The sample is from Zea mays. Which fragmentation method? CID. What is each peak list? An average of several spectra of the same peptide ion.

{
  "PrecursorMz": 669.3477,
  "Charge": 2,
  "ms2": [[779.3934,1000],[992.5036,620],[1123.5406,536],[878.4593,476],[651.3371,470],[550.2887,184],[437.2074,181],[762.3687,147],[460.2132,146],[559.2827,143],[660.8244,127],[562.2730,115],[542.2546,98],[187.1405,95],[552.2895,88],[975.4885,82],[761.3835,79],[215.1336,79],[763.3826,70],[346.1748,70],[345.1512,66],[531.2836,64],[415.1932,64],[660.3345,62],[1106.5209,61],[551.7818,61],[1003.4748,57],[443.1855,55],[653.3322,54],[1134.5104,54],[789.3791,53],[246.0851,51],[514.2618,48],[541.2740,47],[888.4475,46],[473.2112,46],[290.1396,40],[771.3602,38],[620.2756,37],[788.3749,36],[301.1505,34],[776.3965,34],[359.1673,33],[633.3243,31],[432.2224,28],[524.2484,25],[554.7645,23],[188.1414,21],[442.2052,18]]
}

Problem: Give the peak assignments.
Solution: 290.1396 = y2 +DR | 437.2074 = y3 +F | 550.2887 = y4 +L | 651.3371 = y5 +T | 779.3934 = y6 +Q | 878.4593 = y7 +V | 992.5036 = y8 +N | 1123.5406 = y9 +M | 562.2730 = y9 2+ | 215.1336 = b2 +TL | 346.1748 = b3 +M | 460.2132 = b4 +N | 559.2827 = b5 +V | 788.3749 = b7 +QT | 633.3243 = y5-H2O | 761.3835 = y6-H2O | 762.3687 = y6-NH3 | 1106.5209 = y9-NH3 | 442.2052 = b4-H2O | 443.1855 = b4-NH3 | 541.2740 = b5-H2O | 542.2546 = b5-NH3 | 771.3602 = b7-NH3 | 187.1405 = a2 | 432.2224 = a4 | 531.2836 = a5 | 660.3345 = p-H2O 2+ | 660.8244 = p-NH3 2+ | 246.0851 = internal MN | 345.1512 = internal MNV | 359.1673 = internal LMN | 473.2112 = internal MNVQ | 188.1414 = a2 isotope | 763.3826 = y6-NH3 isotope

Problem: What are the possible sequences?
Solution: TLMNVQTLFDR
Confidence: 0.99

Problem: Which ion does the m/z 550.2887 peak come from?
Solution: m/z 550.2887 corresponds to y4, i.e. the last 4 residues (LFDR), charge 1+.

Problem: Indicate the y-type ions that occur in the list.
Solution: y2, y3, y4, y5, y6, y7, y8 and y9.

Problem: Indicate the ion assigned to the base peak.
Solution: mz=779.3934; ion=y6; description=the last 6 residues (QTLFDR), charge 1+